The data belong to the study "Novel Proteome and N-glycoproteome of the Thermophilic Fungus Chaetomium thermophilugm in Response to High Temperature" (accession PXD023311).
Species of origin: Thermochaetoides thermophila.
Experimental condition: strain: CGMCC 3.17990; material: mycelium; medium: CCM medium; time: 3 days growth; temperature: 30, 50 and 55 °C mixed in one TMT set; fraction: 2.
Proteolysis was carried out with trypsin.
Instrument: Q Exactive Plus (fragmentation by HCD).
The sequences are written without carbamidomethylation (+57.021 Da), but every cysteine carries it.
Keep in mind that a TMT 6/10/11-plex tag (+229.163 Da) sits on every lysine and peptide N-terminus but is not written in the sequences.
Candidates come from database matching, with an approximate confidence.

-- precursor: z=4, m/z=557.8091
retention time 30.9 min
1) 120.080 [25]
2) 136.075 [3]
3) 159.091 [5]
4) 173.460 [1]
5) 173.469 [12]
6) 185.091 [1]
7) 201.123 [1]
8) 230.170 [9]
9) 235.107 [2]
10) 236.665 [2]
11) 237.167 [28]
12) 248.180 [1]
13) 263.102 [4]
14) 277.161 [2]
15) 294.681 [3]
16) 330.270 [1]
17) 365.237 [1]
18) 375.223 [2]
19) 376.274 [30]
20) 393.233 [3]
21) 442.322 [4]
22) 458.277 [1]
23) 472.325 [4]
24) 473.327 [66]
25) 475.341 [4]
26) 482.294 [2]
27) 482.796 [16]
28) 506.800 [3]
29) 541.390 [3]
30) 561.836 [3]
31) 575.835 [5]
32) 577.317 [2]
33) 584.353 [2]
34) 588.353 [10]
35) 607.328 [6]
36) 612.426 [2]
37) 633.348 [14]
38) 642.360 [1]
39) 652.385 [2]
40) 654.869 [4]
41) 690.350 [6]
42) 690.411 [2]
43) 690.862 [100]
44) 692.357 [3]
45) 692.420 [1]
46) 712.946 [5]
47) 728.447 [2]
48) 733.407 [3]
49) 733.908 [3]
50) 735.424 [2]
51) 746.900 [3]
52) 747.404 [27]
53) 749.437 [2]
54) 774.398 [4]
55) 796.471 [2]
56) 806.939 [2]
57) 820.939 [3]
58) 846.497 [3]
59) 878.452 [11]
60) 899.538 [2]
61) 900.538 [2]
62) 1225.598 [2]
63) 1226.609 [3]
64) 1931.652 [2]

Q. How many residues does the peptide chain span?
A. Number of residues: 12.

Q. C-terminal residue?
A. Lysine, symbol K.

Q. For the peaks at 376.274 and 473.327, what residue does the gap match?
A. A residue mass of 97.053, that of proline (P), matches the observed gap of 97.053.

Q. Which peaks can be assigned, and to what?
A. 120.080 is imm F, 136.075 is imm Y, 159.091 is imm W, 230.170 is intact tag, 235.107 is FD-CO internal, 237.167 is y2²⁺, 263.102 is FD internal, 294.681 is y3²⁺, 365.237 is a1, 376.274 is y1, 393.233 is b1, 473.327 is y2, 482.796 is b4²⁺, 575.835 is b5²⁺, 588.353 is y3, 607.328 is b3, 633.348 is b6²⁺, 690.862 is b7²⁺, 735.424 is y4, 747.404 is b8²⁺, 774.398 is DKWD internal, 820.939 is b9²⁺, 878.452 is b10²⁺

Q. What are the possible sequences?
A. YVDKWDDLFDPK, near certain

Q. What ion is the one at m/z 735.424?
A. m/z 735.424, ion y4, the last 4 residues (FDPK), charge 1+.